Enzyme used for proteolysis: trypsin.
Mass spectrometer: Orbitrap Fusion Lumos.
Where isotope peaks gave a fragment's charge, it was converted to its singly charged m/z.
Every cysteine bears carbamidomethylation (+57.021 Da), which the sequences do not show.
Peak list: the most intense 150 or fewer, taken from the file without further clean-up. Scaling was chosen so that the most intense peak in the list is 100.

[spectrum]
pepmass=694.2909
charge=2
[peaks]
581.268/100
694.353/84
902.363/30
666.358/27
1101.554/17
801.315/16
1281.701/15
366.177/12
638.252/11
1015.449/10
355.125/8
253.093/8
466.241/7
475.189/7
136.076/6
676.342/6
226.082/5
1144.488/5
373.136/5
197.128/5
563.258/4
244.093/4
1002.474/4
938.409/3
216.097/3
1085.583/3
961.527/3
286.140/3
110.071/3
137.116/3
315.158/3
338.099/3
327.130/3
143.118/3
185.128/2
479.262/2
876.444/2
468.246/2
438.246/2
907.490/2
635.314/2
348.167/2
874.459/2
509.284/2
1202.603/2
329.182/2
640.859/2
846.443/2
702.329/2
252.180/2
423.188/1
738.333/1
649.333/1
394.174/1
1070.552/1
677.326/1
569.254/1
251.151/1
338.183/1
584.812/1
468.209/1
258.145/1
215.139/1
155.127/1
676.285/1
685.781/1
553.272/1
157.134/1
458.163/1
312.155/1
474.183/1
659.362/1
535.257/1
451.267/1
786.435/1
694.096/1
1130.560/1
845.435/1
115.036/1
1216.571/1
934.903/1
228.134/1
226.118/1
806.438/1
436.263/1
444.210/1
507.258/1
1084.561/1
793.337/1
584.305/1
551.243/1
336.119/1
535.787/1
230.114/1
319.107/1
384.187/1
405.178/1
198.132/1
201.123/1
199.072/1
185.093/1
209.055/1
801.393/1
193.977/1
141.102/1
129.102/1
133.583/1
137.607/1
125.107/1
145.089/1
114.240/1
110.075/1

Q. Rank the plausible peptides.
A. ENELTYYCCK[Label:13C(6)15N(2)]
Est. probability: 99%

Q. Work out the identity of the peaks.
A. 136.08 imm Y, 137.12 y(1)-H2O, 155.13 y(1), 216.10 a(2), 226.08 b(2)-H2O, 244.09 b(2), 315.16 y(2), 355.13 b(3)-H2O, 373.14 b(3), 458.16 y(3)-NH3, 468.21 b(4)-H2O, 475.19 y(3), 569.25 b(5)-H2O, 638.25 y(4), 685.78 p-NH3++, 801.32 y(5), 902.36 y(6), 1015.45 y(7), 1144.49 y(8)

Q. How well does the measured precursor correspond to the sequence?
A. A theoretical m/z of 694.2910 puts the error at -0.2 ppm.

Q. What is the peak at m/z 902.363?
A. m/z 902.363 is labelled y(6), which refers to the last 6 residues (TYYCCK), charge 1+.

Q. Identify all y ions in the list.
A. y1, y2, y3, y4, y5, y6, y7 and y8.

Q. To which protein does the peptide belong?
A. CD59 glycoprotein (CD59, P13987), residues 81 to 90.